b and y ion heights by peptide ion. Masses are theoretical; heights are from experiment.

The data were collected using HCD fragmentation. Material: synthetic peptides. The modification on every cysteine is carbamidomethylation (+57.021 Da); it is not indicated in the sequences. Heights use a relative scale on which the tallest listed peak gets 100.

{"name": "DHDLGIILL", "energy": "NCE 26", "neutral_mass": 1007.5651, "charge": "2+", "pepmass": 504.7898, "ions": [[132.102,16,"y1"],[245.186,37,"y2"],[253.093,2,"b2"],[358.270,2,"y3"],[368.120,3,"b3"],[382.701,6,"b7^2"],[439.243,1,"b8^2"],[481.204,6,"b4"],[538.226,12,"b5"],[651.310,74,"b6"],[764.394,100,"b7"],[877.478,18,"b8"]]}

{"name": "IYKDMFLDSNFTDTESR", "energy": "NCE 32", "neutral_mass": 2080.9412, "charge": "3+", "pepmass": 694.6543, "ions": [[175.119,16,"y1"],[262.151,24,"y2"],[277.155,4,"b2"],[391.194,5,"y3"],[492.241,42,"y4"],[520.277,5,"b4"],[607.268,62,"y5"],[651.317,7,"b5"],[708.316,100,"y6"],[798.385,19,"b6"],[855.384,45,"y7"],[911.470,11,"b7"],[969.427,13,"y8"],[1026.496,5,"b8"],[1056.459,11,"y9"],[1171.486,15,"y10"],[1227.571,6,"b10"]]}

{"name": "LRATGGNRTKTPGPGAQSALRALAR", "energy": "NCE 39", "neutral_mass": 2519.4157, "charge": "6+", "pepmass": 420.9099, "ions": [[175.119,100,"y1"],[246.156,15,"y2"],[270.192,18,"b2"],[293.693,11,"y5^2"],[341.230,9,"b3"],[350.235,55,"y6^2"],[359.240,14,"y3"],[385.753,44,"y7^2"],[404.239,3,"y12^3"],[413.736,12,"b8^2"],[423.246,3,"y13^3"],[429.269,96,"y8^2"],[430.277,56,"y4"],[437.581,9,"b13^3"],[442.277,5,"b4"],[455.597,2,"y14^3"],[464.260,10,"b9^2"],[469.932,2,"b14^3"],[488.939,2,"b15^3"],[489.279,3,"y15^3"],[493.299,9,"y9^2"],[499.299,8,"b5"],[512.618,4,"b16^3"],[528.307,16,"b10^2"],[528.817,9,"y10^2"],[556.320,11,"b6"],[557.328,16,"y11^2"],[578.831,4,"b11^2"],[605.854,5,"y12^2"],[627.357,4,"b12^2"],[634.365,12,"y13^2"],[655.868,19,"b13^2"],[721.402,3,"b22^3"],[927.512,3,"b9"]]}